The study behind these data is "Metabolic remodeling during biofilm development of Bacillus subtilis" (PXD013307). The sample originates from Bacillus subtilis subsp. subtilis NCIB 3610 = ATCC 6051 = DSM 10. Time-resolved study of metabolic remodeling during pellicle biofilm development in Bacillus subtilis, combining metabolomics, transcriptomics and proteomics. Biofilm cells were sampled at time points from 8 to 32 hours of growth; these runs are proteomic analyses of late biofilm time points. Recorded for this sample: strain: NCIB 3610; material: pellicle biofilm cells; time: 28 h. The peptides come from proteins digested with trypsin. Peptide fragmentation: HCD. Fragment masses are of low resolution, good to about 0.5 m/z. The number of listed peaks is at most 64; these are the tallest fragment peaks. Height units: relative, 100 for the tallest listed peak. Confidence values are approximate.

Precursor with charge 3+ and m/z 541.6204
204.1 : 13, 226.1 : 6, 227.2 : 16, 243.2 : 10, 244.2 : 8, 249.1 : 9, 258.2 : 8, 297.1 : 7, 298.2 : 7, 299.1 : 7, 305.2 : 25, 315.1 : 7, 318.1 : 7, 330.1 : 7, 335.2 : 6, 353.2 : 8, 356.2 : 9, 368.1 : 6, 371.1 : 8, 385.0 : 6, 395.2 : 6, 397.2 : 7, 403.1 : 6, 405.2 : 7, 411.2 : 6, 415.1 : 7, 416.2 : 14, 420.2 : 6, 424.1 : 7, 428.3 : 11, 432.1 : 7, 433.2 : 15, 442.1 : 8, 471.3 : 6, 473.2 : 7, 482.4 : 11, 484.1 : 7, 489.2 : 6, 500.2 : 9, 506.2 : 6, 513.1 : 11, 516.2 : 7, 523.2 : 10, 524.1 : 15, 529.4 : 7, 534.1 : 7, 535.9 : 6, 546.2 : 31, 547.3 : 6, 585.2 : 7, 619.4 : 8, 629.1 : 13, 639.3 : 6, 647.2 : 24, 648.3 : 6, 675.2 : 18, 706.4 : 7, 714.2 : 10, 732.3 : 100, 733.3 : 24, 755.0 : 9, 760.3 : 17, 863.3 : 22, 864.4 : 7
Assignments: 204.1 -> y2, 305.2 -> y3, 433.2 -> y4, 546.2 -> y5, 675.2 -> y6, 732.3 -> y7, 863.3 -> y8, 227.2 -> b2, 356.2 -> b3, 647.2 -> b6, 760.3 -> b7, 416.2 -> y4-NH3, 547.3 -> y5 M+1, 648.3 -> b6 M+1, 733.3 -> y7 M+1, 864.4 -> y8 M+1
Peptide call: LLEFSGLMGELQTGK
Est. probability: 99%
Alternatives: nothing close
PTMs: none; Calculated mass: 1621.8385 Da; Backbone bonds with an ion: 10 of 14; Stretches of unproven order: F4-G6, G14-K15